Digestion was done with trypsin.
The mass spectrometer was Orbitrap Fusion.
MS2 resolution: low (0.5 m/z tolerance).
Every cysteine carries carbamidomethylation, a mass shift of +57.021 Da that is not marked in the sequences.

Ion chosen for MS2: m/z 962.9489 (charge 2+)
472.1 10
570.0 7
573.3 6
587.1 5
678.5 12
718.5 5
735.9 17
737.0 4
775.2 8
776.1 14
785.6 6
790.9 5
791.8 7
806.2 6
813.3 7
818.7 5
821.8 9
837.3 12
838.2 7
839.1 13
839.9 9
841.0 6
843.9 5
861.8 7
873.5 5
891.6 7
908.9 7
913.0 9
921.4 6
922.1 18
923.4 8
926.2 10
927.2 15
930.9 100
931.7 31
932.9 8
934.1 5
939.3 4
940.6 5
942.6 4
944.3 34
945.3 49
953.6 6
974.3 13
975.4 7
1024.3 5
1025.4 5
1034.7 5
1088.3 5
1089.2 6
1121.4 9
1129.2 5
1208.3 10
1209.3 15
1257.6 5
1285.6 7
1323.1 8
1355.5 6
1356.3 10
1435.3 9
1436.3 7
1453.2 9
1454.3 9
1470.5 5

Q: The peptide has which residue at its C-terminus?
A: R = arginine.

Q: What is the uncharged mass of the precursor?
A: The neutral mass is 1923.883 Da, from (m/z − 1.00728) × 2.

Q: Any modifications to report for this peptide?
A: Yes, the following: cyclisation to pyroglutamate on the N-terminus and oxidation on M3.

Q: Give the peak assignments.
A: 472.1 y4, 573.3 y5, 837.3 y7, 974.3 y8, 1121.4 y9, 1208.3 y10, 1355.5 y11, 678.5 y11^2, 1470.5 y12, 570.0 b5, 1088.3 b9, 1435.3 b12-18, 735.9 y12^2 or y6, 838.2 y7 iso1, 975.4 y8 iso1

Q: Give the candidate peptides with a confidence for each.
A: [Gln->pyro-Glu]-QPM[Oxidation]VDFSFHTYTPTVR
Conf.: 99%

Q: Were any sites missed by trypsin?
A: No missed sites.

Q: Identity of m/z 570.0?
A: The peak at m/z 570.0 is the ion b5, which here means the first 5 residues (QPMVD), charge 1+.

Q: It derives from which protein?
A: Tyrosinase copper-binding domain-containing protein (KP509_05G097300, A0A8T2UP64), residues 67 to 82.